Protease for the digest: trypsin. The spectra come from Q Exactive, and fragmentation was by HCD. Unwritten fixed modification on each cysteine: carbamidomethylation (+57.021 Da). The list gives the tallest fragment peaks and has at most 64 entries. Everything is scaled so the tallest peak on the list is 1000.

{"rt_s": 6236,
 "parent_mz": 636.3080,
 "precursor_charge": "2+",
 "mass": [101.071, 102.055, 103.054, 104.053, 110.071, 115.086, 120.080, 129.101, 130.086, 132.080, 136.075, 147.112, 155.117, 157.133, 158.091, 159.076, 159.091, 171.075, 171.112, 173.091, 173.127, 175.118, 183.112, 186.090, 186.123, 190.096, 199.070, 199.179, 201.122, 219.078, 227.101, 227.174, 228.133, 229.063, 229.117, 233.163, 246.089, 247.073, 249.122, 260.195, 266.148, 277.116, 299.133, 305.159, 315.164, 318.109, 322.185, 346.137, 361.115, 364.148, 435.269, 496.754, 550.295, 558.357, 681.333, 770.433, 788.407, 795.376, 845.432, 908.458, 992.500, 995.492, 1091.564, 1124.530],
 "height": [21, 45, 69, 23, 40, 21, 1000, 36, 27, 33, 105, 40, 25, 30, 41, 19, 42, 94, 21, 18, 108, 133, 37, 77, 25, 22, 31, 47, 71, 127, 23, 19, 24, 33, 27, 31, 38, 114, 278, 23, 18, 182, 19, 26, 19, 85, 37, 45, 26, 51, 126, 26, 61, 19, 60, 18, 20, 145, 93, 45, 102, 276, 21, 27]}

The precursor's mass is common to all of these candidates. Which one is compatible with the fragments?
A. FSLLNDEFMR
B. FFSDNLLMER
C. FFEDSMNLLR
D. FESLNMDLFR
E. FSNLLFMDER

Option: D; peptide: FESLNMDLFR.

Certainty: 0.99
Marked peaks: imm. E 102.055; imm. M 104.053; imm. F 120.080; y1-NH3 158.091; SL-CO internal 173.127; y1 175.118; SL-H2O internal 183.112; SL internal 201.122; MD-CO internal 219.078; LN internal 228.133; DL internal 229.117; NM internal 246.089; MD internal 247.073; a2 249.122; b2 277.116; y2-NH3 305.159; SLN internal 315.164; y2 322.185; b3-H2O 346.137; NMD internal 361.115; b3 364.148; y3 435.269; y4 550.295; y5 681.333; y6 795.376; y7 908.458; y8 995.492; y9 1124.530